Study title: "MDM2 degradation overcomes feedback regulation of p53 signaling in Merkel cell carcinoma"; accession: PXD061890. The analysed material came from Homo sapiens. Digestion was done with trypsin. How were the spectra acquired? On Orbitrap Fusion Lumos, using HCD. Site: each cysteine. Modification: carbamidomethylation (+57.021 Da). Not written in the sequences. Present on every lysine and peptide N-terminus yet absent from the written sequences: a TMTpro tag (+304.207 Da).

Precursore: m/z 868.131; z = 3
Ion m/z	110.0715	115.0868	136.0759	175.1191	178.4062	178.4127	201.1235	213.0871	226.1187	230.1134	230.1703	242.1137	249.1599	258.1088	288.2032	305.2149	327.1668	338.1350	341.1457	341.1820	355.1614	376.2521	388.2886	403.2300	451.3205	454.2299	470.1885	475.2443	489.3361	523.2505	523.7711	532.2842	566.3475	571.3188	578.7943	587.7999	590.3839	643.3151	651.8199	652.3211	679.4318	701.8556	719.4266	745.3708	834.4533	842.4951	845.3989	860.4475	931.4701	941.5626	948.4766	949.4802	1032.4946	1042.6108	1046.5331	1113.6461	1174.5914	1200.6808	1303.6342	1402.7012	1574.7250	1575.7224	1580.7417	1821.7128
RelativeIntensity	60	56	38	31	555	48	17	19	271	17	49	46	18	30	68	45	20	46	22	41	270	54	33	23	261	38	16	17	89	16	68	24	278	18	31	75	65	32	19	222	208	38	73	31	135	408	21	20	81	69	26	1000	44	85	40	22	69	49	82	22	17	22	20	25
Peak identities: 451.3205 y1 | 566.3475 y2 | 679.4318 y3 | 842.4951 y4 | 941.5626 y5 | 1042.6108 y6 | 1113.6461 y7 | 1200.6808 y8 | 376.2521 b1 | 489.3361 b2 | 590.3839 b3 | 719.4266 b4 | 834.4533 b5 | 949.4802 b6 | 1046.5331 b7 | 1174.5914 b8 | 1303.6342 b9 | 1402.7012 b10 | 931.4701 b6-H2O | 201.1235 TV internal | 213.0871 DP internal | 226.1187 PQ internal | 230.1134 QE-CO internal | 258.1088 QE internal | 341.1457 DPQ internal | 355.1614 PQE internal | 454.2299 PQEV internal | 470.1885 DPQE internal | 136.0759 imm Y | 305.2149 cleaved tag
Call: ALTEDDPQEVSATVYLDK
Conf.: almost certain
Close rivals: none in contention
Molecular formula: C102[13C]14H186N22[15N]4O40 | Calculated monoisotopic mass: 2601.3671 Da | Intensity explained: 67% | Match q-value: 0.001 | Protein match: Gem-associated protein 4 (GEMIN4, P57678) | Residues: 251-268 | Organism: Homo sapiens | Neutral mass: 2601.371 Da | Residues whose order the peaks leave open: none